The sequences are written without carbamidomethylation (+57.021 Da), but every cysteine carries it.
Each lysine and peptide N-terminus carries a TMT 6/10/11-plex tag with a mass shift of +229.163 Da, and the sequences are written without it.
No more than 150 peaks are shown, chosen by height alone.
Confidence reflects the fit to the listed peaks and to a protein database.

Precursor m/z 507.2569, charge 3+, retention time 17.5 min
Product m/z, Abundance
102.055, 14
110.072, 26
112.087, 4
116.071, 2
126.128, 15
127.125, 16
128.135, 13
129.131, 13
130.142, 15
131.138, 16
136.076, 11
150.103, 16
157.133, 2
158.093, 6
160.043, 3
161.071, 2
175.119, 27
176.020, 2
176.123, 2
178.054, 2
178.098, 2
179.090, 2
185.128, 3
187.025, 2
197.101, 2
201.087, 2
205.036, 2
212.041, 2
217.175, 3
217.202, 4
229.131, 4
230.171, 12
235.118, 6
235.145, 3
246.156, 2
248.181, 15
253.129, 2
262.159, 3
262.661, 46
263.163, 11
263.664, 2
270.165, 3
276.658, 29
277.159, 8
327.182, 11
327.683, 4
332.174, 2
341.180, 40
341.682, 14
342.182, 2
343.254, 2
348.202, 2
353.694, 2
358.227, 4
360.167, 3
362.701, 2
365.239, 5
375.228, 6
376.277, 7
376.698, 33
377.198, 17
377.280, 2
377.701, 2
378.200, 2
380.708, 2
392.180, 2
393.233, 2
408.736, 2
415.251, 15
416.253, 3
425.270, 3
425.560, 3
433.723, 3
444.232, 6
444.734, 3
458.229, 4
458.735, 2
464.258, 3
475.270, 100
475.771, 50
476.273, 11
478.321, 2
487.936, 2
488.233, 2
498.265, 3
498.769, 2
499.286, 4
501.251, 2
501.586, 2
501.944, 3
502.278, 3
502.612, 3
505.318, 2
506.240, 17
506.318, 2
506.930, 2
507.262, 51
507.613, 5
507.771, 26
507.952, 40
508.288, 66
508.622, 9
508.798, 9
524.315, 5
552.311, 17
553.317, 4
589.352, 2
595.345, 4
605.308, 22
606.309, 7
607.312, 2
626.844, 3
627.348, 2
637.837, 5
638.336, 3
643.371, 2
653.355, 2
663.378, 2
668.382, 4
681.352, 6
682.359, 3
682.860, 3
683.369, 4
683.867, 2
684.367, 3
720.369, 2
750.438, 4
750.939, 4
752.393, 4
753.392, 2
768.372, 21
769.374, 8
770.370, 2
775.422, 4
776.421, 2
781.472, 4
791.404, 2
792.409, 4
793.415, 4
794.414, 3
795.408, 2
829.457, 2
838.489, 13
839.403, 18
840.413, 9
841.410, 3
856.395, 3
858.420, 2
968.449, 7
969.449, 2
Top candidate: QGHEAYVEMAR (very high)
Molecular formula: C62[13C]4H103N18[15N]O20S
Mass error: +2.4 ppm
Bond coverage: 8 of 10
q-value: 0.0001
Measured neutral mass: 1518.749 Da
Annotated peaks: 102.055 imm(E) | 110.072 imm(H) | 112.087 imm(R-NH3) | 126.128 reporter | 127.125 reporter | 128.135 reporter | 129.131 reporter | 130.142 reporter | 131.138 reporter | 136.076 imm(Y) | 158.093 y1-NH3 | 175.119 y1 | 176.123 y1 isotope | 201.087 internal-EA | 229.131 y2-NH3 | 230.171 tag ion | 246.156 y2 | 276.658 b3²⁺ | 277.159 b3²⁺ isotope | 332.174 b4-H2O²⁺ | 341.180 b4²⁺ | 341.682 b4²⁺ isotope | 342.182 b4²⁺ 2nd isotope | 358.227 b1 | 360.167 y3-NH3 | 376.698 b5²⁺ | 377.198 b5²⁺ isotope | 377.701 b5²⁺ 2nd isotope | 378.200 b5²⁺ 3rd isotope | 392.180 internal-YVE | 415.251 b2 | 416.253 b2 isotope | 458.229 b6²⁺ | 458.735 b6²⁺ isotope | 488.233 y4-H2O | 501.251 precursor-H2O³⁺ | 501.586 precursor-H2O³⁺ isotope | 524.315 a3 | 552.311 b3 | 553.317 b3 isotope | 605.308 y5 | 606.309 y5 isotope | 607.312 y5 2nd isotope | 653.355 a4 | 681.352 b4 | 682.359 b4 isotope | 752.393 b5 | 753.392 b5 isotope | 768.372 y6 | 769.374 y6 isotope | 770.370 y6 2nd isotope | 839.403 y7 | 840.413 y7 isotope | 841.410 y7 2nd isotope | 968.449 y8 | 969.449 y8 isotope

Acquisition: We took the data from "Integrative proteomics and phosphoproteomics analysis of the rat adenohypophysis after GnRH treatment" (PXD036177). The biological source of the sample is Rattus norvegicus. The sample: material: adenohypophysis; multiplexed conditions: negative control and GnRH (gonadorelin) treated. Digestion enzyme: trypsin. MS2 spectra: HCD, acquired on Q Exactive HF.